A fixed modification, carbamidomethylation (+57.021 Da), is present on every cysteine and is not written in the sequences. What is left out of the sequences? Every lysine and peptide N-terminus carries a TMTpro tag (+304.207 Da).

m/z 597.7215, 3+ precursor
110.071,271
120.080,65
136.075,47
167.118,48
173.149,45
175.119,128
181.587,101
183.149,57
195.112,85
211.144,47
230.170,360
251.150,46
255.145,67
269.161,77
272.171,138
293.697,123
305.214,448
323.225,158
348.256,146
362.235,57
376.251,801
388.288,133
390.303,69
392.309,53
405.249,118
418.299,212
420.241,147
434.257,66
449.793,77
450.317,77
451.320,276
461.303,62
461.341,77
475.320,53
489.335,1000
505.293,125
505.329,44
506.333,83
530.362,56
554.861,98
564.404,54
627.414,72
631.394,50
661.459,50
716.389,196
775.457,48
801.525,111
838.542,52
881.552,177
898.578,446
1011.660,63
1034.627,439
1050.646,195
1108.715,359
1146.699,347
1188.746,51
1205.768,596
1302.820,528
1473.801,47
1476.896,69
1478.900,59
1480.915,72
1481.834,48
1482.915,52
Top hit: AIPPPLPPKPR - 99%
Elemental formula: C73[13C]14H145N17[15N]4O18
Precursor mass error: -0.0 ppm
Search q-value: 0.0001
Protein's organism: Mus musculus
Neutral mass: 1790.143 Da
Order not fixed by the main ion series: P8-K9
Fragment ions:
* 167.118 = internal PP-28
* 175.119 = y1
* 183.149 = internal IP-28
* 195.112 = internal PP
* 211.144 = internal IP
* 255.145 = y2-17
* 272.171 = y2
* 305.214 = cleaved tag
* 348.256 = a1
* 376.251 = b1
* 405.249 = internal IPPP
* 449.793 = y5^2+
* 461.341 = a2
* 489.335 = b2
* 506.333 = y6^2+
* 530.362 = internal PK
* 554.861 = y7^2+
* 627.414 = internal PPK
* 801.525 = y4
* 881.552 = y5-17
* 898.578 = y5
* 1011.660 = y6
* 1108.715 = y7
* 1188.746 = y8-17
* 1205.768 = y8
* 1302.820 = y9

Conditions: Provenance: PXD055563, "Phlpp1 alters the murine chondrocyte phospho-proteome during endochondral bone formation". The sample analysed here came from Mus musculus. Experimental condition: material: chondrocytes; extract: total protein (unenriched); fraction: 08. Proteolysis was carried out with trypsin. MS used: Orbitrap Fusion Lumos.